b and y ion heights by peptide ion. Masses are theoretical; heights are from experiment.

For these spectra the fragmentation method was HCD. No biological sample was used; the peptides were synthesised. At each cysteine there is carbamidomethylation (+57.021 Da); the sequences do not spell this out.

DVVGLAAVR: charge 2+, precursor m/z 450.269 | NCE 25
685.436	86 <y(7)>
586.367	100 <y(6)>
529.346	29 <y(5)>
484.277	3 <b(5)>
416.262	30 <y(4)>
371.193	11 <b(4)>
345.224	9 <y(3)>
343.221	17 <y(7)^2>
314.171	12 <b(3)>
274.187	2 <y(2)>
265.176	5 <y(5)^2>
215.103	55 <b(2)>
175.119	19 <y(1)>

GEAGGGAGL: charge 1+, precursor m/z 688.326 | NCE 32
557.231	48 <b(8)>
502.262	69 <y(7)>
500.210	100 <b(7)>
431.225	64 <y(6)>
429.173	66 <b(6)>
374.203	50 <y(5)>
372.151	53 <b(5)>
317.182	32 <y(4)>
315.130	73 <b(4)>
260.160	37 <y(3)>
258.108	75 <b(3)>
189.123	99 <y(2)>
187.071	85 <b(2)>

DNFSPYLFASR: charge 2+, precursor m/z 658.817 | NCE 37
1087.557	11 <y(9)>
940.489	38 <y(8)>
853.457	100 <y(7)>
756.404	17 <y(6)>
593.341	22 <y(5)>
480.257	23 <y(4)>
464.178	1 <b(4)>
427.232	5 <y(7)^2>
377.146	12 <b(3)>
333.188	10 <y(3)>
262.151	5 <y(2)>
230.077	89 <b(2)>
175.119	11 <y(1)>

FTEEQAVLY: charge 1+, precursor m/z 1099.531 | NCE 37
706.304	39 <b(6)>
635.267	25 <b(5)>
507.209	41 <b(4)>
378.166	52 <b(3)>
249.123	100 <b(2)>

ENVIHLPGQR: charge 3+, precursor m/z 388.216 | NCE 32
820.479	2 <y(7)>
707.395	11 <y(6)>
593.304	2 <b(5)>
570.336	25 <y(5)>
517.299	1 <y(9)^2>
460.277	2 <y(8)^2>
457.252	100 <y(4)>
456.245	1 <b(4)>
410.743	5 <y(7)^2>
360.199	29 <y(3)>
354.201	16 <y(6)^2>
343.161	4 <b(3)>
303.178	5 <y(2)>
297.156	4 <b(5)^2>
285.672	1 <y(5)^2>
244.093	3 <b(2)>
229.130	13 <y(4)^2>
175.119	10 <y(1)>